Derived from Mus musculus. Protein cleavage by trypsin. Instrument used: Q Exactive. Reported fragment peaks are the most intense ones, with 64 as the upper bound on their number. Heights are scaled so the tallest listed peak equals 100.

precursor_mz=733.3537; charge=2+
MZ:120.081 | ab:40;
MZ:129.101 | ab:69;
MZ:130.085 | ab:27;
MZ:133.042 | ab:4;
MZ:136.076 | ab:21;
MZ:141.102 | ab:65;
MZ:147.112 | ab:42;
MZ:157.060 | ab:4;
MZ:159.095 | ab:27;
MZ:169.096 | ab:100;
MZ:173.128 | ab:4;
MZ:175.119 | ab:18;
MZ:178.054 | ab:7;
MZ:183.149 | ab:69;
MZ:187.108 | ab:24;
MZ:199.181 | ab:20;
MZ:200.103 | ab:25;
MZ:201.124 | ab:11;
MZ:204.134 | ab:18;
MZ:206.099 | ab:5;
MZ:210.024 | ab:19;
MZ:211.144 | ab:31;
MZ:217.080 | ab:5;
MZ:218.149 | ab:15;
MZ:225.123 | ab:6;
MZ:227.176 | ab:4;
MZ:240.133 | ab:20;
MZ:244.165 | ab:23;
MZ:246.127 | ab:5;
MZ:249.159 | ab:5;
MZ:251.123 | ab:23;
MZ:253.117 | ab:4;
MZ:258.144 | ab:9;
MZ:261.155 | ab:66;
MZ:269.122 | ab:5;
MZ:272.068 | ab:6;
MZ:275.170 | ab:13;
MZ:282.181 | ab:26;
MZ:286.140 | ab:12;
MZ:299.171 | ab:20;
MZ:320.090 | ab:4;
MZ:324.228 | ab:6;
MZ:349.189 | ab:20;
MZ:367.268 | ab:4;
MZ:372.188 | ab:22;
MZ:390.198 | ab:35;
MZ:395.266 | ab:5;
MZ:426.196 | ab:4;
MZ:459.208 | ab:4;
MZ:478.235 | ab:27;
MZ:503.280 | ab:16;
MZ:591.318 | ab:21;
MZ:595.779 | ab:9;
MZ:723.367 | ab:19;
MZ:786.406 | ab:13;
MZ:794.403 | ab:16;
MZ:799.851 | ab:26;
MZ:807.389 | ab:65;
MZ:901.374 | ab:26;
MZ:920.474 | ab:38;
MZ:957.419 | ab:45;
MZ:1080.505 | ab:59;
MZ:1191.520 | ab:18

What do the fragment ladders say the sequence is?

The precursor at m/z 733.3537 with charge 2+ has a neutral mass of 1464.693 Da.

We read the y series from the C-terminus, starting from water plus a proton (19.018):
y1 147.112: +128.094 = K
y2 218.149: +71.037 = A
y3 349.189: +131.040 = M
y4 478.235: +129.046 = E
y5 591.318: +113.083 = L/I
y7 807.389: +216.071 = a gap that fits D + T, or E + S (order open)
y8 920.474: +113.085 = L/I
y9 1080.505: +160.031 = C(+57.02)
Remaining mass between the last y ion and MH+: 385.20 = a gap that this step does not resolve

b ions: N-terminus first, starting mass one proton (1.007):
b2 187.108: +186.101 = a gap that fits S + V (order open)
b3 258.144: +71.036 = A

Across the two ladders, b 258.144 to the complement of y 1080.505: 128.06 = Q

Combined: {186.101}AQC(+57.02)L{216.071}LEMAK. These steps give only the mass of each gap. Leu and Ile weigh the same, so both are written L.

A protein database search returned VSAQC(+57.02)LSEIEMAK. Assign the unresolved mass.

186.101 Da is VS, whose residues add up to 186.100.
216.071 Da is SE, whose residues add up to 216.075.
Total: 1464.695 Da calculated, 1464.693 Da from the precursor.

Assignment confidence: high
Ion assignments:
| m/z | ion |
|---|---|
| 129.101 | y1-H2O |
| 130.085 | y1-NH3 |
| 133.042 | imm(C(cam)) |
| 147.112 | y1 |
| 169.096 | b2-H2O |
| 187.108 | b2 |
| 201.124 | y2-NH3 |
| 218.149 | y2 |
| 240.133 | b3-H2O |
| 258.144 | b3 |
| 349.189 | y3 |
| 459.208 | int(SEIE) |
| 478.235 | y4 |
| 591.318 | y5 |
| 595.779 | y10-H2O 2+ |
| 807.389 | y7 |
| 920.474 | y8 |
| 1080.505 | y9 |
| 1191.520 | y10-NH3 |